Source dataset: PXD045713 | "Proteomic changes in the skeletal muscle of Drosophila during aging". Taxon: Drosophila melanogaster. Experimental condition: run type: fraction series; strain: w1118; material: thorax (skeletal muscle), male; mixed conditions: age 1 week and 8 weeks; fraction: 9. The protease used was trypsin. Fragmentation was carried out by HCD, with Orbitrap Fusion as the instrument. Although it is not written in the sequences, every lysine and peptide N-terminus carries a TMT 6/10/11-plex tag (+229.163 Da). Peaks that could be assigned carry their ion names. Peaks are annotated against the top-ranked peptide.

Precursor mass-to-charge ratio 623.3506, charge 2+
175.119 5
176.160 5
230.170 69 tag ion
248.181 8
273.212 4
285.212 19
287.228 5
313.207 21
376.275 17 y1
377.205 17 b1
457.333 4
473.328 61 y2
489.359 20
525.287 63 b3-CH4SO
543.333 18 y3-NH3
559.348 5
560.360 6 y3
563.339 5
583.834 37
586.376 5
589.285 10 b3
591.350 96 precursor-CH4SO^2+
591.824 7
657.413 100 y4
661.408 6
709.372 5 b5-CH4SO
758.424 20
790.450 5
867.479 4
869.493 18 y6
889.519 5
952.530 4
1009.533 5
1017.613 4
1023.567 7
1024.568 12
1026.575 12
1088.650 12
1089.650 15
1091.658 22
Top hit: M(ox)PDPSPK
Conf.: 99%
Formula: C49[13C]8H94N10[15N]2O16S | Error: +2.1 ppm | Backbone bonds with an ion: 5 of 6 | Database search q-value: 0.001 | Source protein: Stretchin-Mlck, isoform R (Strn-Mlck, A1ZA73) | Precursor neutral mass: 1244.687 Da